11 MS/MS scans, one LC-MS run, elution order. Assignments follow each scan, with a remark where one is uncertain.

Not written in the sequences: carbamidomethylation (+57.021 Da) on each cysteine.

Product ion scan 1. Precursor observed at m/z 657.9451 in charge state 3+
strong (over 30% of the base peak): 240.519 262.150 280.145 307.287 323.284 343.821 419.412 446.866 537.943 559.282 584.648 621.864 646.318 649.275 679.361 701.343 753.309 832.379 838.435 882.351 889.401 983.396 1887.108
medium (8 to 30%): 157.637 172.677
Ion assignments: y2 +SR (262.150) | y5 +PAE (559.282) | y5^2 (280.145) | y6 +S (646.318) | y8 +GE (832.379) | y9 +G (889.401) | b6 (753.309) | b7 +E (882.351)
Sequences that fit:
1) RYCSGEEEAGGESPAESR as its M+1 isotope (probable, 90%)
Measured neutral mass: 1970.813 Da (M+1 peak)

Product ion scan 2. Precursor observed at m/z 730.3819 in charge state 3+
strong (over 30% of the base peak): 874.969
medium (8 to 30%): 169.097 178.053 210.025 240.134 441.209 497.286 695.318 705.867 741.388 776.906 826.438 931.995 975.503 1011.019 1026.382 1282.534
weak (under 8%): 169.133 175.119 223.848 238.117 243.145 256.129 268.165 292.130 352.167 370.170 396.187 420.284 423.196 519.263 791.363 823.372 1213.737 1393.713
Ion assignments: y1 +R (175.119) | y4 +PQP (497.286) | y12^2 (705.867) | y13^2 +A (741.388) | y14^2 +A (776.906) | y15^2 +V (826.438) | y16^2 +P (874.969) | y17^2 +N (931.995) | y18^2 +S (975.503) | y19^2 +A (1011.019) | b2 +AP (169.097) | b3 +A (240.134) | b5 +SN (441.209) | y12-NH3 (1393.713) | b5-H2O (423.196) | int PAS-H2O (238.117) | int PAS (256.129) | int PVA (268.165) | int PASN (370.170)
Sequences that fit:
1) APASNPVAAPETTTVREPQPR (secure, 99%)
Measured neutral mass: 2188.124 Da

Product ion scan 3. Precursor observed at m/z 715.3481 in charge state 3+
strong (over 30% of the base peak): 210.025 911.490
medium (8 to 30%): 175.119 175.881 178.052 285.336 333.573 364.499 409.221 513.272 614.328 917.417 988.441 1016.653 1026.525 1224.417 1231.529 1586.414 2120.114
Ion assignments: y1 +R (175.119) | y5 (513.272) | y6 +T (614.328) | y9 +PSL (911.490) | y10 +D (1026.525) | b9 (917.417) | b10 +A (988.441) | b12 +QD (1231.529) | y4-NH3 (409.221)
Sequences that fit:
1) SRGMSTPAEAQDPSLTSPPGR as its M+2 isotope (probable, 90%)
Measured neutral mass: 2143.022 Da (M+2 peak)

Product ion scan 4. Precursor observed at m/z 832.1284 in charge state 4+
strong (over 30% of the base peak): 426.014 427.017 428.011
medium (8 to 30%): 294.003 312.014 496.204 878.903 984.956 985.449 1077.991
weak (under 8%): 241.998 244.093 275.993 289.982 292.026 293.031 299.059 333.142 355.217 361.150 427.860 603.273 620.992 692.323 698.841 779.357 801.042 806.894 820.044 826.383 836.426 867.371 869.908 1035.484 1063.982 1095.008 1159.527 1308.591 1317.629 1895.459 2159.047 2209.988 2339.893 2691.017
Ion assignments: y4 (333.142) | y5 +Y (496.204) | y7 +PV (692.323) | y8 +S (779.357) | b7 (836.426) | b12^2 (698.841) | b14^2 +DT (806.894) | b16^2 +GS (878.903) | b18^2 +PD (984.956) | b19^2 +W (1077.991) | b20^2 +Y (1159.527) | b15-H2O^2 (826.383) | b16-H2O^2 (869.908) | b24-H2O^2 (1308.591) | b18^2 iso1 (985.449)
Sequences that fit:
1) DSVRQLHEKSTDDTGSPDWYTGASPVYN[Deamidated]GAA (probable, 85%)
Measured neutral mass: 3324.484 Da

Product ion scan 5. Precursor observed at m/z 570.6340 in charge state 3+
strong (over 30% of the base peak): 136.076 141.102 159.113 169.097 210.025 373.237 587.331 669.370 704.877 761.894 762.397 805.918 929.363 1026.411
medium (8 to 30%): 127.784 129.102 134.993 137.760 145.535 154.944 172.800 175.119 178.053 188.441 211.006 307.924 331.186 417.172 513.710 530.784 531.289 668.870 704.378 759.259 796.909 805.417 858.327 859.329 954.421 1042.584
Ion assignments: y1 +R (175.119) | y6^2 (373.237) | y9^2 +EAD (530.784) | y10^2 +L (587.331) | y11^2 +Y (668.870) | y12^2 +A (704.378) | y13^2 +D (761.894) | y14^2 +S (805.417) | y14-NH3^2 (796.909) | b2-H2O (169.097) | a2 (159.113) | imm Y (136.076) | y9^2 iso1 (531.289) | y11^2 iso1 (669.370) | y12^2 iso1 (704.877) | y13^2 iso1 (762.397) | y14^2 iso1 (805.918)
Sequences that fit:
1) VSDAYLEADILRSTR as its M+1 isotope (secure, 99%)
Measured neutral mass: 1708.880 Da (M+1 peak)

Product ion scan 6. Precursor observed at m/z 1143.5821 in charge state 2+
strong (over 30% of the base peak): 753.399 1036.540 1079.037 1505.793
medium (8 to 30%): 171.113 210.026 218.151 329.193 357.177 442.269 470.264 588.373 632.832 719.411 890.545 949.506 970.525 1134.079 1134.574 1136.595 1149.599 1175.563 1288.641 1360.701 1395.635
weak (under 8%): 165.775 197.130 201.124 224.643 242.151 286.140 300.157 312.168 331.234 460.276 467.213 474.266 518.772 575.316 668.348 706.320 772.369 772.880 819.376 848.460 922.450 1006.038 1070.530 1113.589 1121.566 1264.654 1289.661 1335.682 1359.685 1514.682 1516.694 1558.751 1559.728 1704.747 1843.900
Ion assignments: y4 (474.266) | y9 (1136.595) | y15 (1843.900) | y15^2 (922.450) | b3 +ATR (329.193) | b4 +I (442.269) | b12 (1395.635) | b3-NH3 (312.168) | precursor-H2O^2 (1134.079) | precursor-NH3^2 (1134.574)
Sequences that fit:
1) ATRIPFQGYDMDRFLAQQK as its M+1 isotope (uncertain, 55%)
Measured neutral mass: 2285.150 Da (M+1 peak)

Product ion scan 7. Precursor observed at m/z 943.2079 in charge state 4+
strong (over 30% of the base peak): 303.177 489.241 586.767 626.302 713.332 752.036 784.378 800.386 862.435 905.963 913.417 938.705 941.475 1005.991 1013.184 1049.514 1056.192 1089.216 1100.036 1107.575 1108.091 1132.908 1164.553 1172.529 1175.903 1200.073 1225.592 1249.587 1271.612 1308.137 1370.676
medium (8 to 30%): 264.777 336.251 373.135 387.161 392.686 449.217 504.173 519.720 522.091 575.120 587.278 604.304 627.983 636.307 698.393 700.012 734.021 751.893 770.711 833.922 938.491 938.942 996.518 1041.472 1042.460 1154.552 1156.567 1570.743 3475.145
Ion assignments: y2 +QR (303.177) | y4 +GE (489.241) | y5 +H (626.302) | y6 +S (713.332) | y7 +A (784.378) | y7^2 (392.686) | y8 +E (913.417) | y9 +Q (1041.472) | y10 +L (1154.552) | y11 +A (1225.592) | y15^2 (833.922) | y16^2 +G (862.435) | y17^2 +S (905.963) | y17^3 (604.304) | y18^2 +A (941.475) | y18^3 (627.983) | y19^2 +E (1005.991) | y20^2 +S (1049.514) | y20^3 (700.012) | y21^2 +T (1100.036) | y22^2 +E (1164.553) | y23^2 +A (1200.073) | y23^3 (800.386) | y24^2 +V (1249.587) | y30^3 (1013.184) | y31^3 +E (1056.192) | y32^3 +V (1089.216) | y33^3 +M (1132.908) | y34^3 +E (1175.903) | b4 (373.135) | b5 +M (504.173) | b12 (1172.529) | b12^2 (586.767) | b13 +V (1271.612) | b13^2 (636.307) | b14 +V (1370.676) | b16 +AE (1570.743) | b27^2 (1308.137) | b24-H2O^2 (1156.567) | precursor-NH3^4 (938.705)
Sequences that fit:
1) GGEEMVEGVRGAVVAETSEASGVKDVALQEASHGEQR as its M+1 isotope (secure, 99%)
Measured neutral mass: 3768.802 Da (M+1 peak)

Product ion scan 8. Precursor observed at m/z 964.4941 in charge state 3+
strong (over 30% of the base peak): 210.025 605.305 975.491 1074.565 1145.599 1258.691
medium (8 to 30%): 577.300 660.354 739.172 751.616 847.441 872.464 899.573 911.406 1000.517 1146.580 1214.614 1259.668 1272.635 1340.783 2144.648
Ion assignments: y7 (847.441) | y8 +Q (975.491) | y9 +V (1074.565) | y10 +A (1145.599) | y11 +L (1258.691) | b5 (605.305) | b8 +PGL (872.464) | b9 +Q (1000.517) | b11 +VD (1214.614) | y23-H2O^2 (1272.635)
Sequences that fit:
1) RGDYIPGLQVDGM[Oxidation]DVLAVQEGTRWAK as its M+1 isotope (probable, 90%)
Measured neutral mass: 2890.460 Da (M+1 peak)

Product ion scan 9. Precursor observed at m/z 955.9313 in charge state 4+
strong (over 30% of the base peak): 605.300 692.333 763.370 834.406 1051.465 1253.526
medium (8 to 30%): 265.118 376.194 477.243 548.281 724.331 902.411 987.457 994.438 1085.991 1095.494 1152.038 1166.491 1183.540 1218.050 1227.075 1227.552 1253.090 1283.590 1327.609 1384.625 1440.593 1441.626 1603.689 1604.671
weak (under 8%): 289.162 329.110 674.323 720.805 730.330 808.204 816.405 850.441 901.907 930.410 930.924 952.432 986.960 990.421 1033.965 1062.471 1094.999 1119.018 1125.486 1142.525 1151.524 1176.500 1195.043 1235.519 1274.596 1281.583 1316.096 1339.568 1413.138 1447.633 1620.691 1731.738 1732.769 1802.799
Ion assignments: y2 +NR (289.162) | y3 +S (376.194) | y4 +T (477.243) | y5 +A (548.281) | y6 +G (605.300) | y7 +S (692.333) | y8 +A (763.370) | y9 +A (834.406) | y10 +C (994.438) | y11 +G (1051.465) | y12 +D (1166.491) | y13 +S (1253.526) | b2 +YT (265.118) | b9 (1125.486) | b11 +EW (1440.593) | b11^2 (720.805) | b12 +Y (1603.689) | b14 +KA (1802.799) | b14^2 (901.907) | b15^2 +T (952.432) | b16^2 +Y (1033.965) | b17^2 +G (1062.471) | b18^2 +L (1119.018) | b19^2 +E (1183.540) | b21^2 +SL (1283.590) | b23^2 +SD (1384.625) | b24^2 +G (1413.138) | y7-H2O (674.323) | y9-H2O (816.405) | y13-H2O (1235.519) | b20-H2O^2 (1218.050) | b21-H2O^2 (1274.596) | b14^2 iso1 (902.411)
Sequences that fit:
1) YTPDAERYEEWYKATYGLESLSDGCAASGATSNR as its M+2 isotope (secure, 99%)
Measured neutral mass: 3819.696 Da (M+2 peak)

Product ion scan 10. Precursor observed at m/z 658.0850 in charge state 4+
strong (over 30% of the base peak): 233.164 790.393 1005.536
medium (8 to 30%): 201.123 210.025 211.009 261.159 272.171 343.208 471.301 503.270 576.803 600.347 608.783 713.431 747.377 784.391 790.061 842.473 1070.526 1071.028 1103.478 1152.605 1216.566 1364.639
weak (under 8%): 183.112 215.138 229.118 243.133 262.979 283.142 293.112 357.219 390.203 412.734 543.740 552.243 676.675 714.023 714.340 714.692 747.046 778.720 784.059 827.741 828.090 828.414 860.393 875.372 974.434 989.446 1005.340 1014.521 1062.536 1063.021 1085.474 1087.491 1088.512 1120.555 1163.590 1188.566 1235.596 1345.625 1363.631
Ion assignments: y2 +PR (272.171) | y3 +A (343.208) | y4 +K (471.301) | y5 +E (600.347) | y6 +L (713.431) | y6^2 (357.219) | y7 +E (842.473) | y8 +Y (1005.536) | y8^2 (503.270) | y9 +F (1152.605) | y9^2 (576.803) | y17^2 (1070.526) | y17^3 (714.023) | y18^3 +V (747.046) | y19^3 +E (790.061) | y20^3 +I (827.741) | b2 +FI (261.159) | b3 +E (390.203) | b9 (1120.555) | b11 +EN (1363.631) | y7-H2O^2 (412.734) | b11-H2O (1345.625) | a2 (233.164) | int EV-CO (201.123) | int IE-CO (215.138) | int EV (229.118) | int IE (243.133) | int YE (293.112) | y18^3 iso1 (747.377) | y19^3 iso1 (790.393) | y17^2 iso1 (1071.028) | b11 iso1 (1364.639)
Sequences that fit:
1) FIEVNTMREENIFYELEKAPR as its M+1 isotope (secure, 99%)
Measured neutral mass: 2628.311 Da (M+1 peak)

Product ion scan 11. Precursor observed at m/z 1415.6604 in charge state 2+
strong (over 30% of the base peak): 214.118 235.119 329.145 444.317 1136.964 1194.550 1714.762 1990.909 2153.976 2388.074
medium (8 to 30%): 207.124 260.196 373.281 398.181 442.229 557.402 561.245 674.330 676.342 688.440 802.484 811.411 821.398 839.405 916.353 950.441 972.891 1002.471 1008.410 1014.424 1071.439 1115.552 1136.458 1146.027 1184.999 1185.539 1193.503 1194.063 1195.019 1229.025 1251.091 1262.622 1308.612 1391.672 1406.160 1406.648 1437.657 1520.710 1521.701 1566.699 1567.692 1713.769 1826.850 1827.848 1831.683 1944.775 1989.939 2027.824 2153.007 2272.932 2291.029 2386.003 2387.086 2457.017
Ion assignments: y2 +IK (260.196) | y3 +L (373.281) | y4 +A (444.317) | y5 +L (557.402) | y6 +M (688.440) | y7 +N (802.484) | y11 (1308.612) | y12 +E (1437.657) | y13 +E (1566.699) | y14 +F (1713.769) | y15 +L (1826.850) | y19 (2387.086) | b2 +NV (214.118) | b3 +D (329.145) | b4 +I (442.229) | b6 +PH (676.342) | b7 +Y (839.405) | b8 +Y (1002.471) | b9 +L (1115.552) | b10 +F (1262.622) | b11 +E (1391.672) | b12 +E (1520.710) | b18^2 (1136.458) | y19-NH3^2 (1185.539) | b7-H2O (821.398) | a7 (811.411) | precursor-NH3^2 (1406.160) | int PH-CO (207.124) | int PH (235.119) | int PHY (398.181) | int PHYY (561.245) | int PHYYL (674.330) | b18^2 iso1 (1136.964) | b12 iso1 (1521.701) | y13 iso1 (1567.692) | y14 iso1 (1714.762) | y15 iso1 (1827.848) | y19 iso1 (2388.074)
Sequences that fit:
1) NVDIPHYYLFEECCADNMLALIK as its M+2 isotope (favoured, 70%)
2) NVDIPHYYLFEECCADN[Deamidated]MLALIK as its M+1 isotope (outside chance, 25%)
A deamidated peptide is hard to tell from a heavier isotope of the unmodified one.
Measured neutral mass: 2829.306 Da (M+2 peak)

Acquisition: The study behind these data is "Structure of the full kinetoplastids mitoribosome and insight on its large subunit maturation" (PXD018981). Species in the dataset: Leishmania tarentolae and Trypanosoma cruzi cruzi. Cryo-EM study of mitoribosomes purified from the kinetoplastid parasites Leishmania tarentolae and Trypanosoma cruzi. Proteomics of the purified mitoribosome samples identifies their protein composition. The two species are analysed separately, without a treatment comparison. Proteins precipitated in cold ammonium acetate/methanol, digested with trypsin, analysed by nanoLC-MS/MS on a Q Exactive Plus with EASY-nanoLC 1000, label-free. Proteins were digested with trypsin.